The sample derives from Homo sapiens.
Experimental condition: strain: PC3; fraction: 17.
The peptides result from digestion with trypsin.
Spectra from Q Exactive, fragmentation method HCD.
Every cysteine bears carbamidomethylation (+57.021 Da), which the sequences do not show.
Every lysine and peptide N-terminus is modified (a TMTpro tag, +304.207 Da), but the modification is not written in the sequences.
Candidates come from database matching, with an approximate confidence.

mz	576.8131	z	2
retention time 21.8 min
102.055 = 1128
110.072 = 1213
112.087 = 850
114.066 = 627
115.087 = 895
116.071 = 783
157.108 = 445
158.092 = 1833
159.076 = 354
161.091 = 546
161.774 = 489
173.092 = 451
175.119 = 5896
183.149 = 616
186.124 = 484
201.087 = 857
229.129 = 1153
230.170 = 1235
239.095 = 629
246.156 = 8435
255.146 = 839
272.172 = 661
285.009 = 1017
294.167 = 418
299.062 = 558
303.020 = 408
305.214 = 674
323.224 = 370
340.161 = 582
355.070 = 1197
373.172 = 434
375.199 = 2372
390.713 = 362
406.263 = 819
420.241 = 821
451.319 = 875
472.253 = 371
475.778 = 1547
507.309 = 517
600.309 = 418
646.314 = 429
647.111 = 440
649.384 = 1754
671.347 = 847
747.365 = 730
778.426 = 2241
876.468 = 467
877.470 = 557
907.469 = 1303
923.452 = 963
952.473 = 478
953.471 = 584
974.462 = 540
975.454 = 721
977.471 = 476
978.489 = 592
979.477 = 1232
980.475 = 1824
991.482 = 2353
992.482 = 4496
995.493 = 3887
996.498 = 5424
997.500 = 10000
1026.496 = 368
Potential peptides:
#1 TTAAEEAR	confident, 99%
Chemical formula: C41[13C]7H82N12[15N]2O18; Mass error: +0.8 ppm; Cleavages seen: 6 of 7; From protein: Importin-5 (IPO5, O00410)
What each peak is: 102.055 [E immonium] | 112.087 [R-NH3 immonium] | 157.108 [y1-H2O] | 158.092 [y1-NH3] | 175.119 [y1] | 229.129 [y2-NH3] | 246.156 [y2] | 305.214 [cleaved tag] | 373.172 [internal TAAE] | 375.199 [y3] | 406.263 [b1] | 507.309 [b2] | 646.314 [y6] | 649.384 [b4] | 747.365 [y7] | 778.426 [b5] | 907.469 [b6]